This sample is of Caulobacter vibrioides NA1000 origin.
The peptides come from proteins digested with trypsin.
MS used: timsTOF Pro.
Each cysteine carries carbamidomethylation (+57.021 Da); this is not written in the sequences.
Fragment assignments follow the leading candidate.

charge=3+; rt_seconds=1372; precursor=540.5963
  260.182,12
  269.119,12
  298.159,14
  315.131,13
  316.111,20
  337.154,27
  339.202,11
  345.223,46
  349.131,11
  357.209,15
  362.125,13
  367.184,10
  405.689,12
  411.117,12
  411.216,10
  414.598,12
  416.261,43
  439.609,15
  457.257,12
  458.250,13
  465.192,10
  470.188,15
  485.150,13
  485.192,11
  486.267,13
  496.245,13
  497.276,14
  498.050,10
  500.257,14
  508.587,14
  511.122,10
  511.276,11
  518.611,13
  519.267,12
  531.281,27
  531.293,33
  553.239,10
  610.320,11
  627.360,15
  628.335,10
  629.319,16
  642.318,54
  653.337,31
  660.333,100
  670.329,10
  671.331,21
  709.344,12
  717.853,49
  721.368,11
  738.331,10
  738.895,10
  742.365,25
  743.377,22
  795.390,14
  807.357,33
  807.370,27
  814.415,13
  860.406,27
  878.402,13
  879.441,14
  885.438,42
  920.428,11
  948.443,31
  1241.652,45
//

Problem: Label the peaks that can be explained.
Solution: {"315.131": "b(4)", "345.223": "y(3)", "416.261": "y(4)", "519.267": "p-CH4SO^3", "531.293": "y(5)", "642.318": "y(6)-H2O", "653.337": "y(12)^2", "660.333": "y(6)", "671.331": "b(7)", "709.344": "y(13)-NH3^2", "717.853": "y(13)^2", "742.365": "b(8)", "795.390": "b(9)-H2O", "807.370": "y(7)", "860.406": "y(8)-H2O", "878.402": "y(8)", "1241.652": "y(12)-CH4SO"}

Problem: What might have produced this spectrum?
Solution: GGAEDKIAAM(+15.99)EDAGIR
Confidence: 99%

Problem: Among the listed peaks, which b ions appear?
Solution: b4, b7 and b8.

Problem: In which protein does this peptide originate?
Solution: Succinate--CoA ligase [ADP-forming] subunit alpha (sucD, A0A0H3C3C4), residues 261 to 276.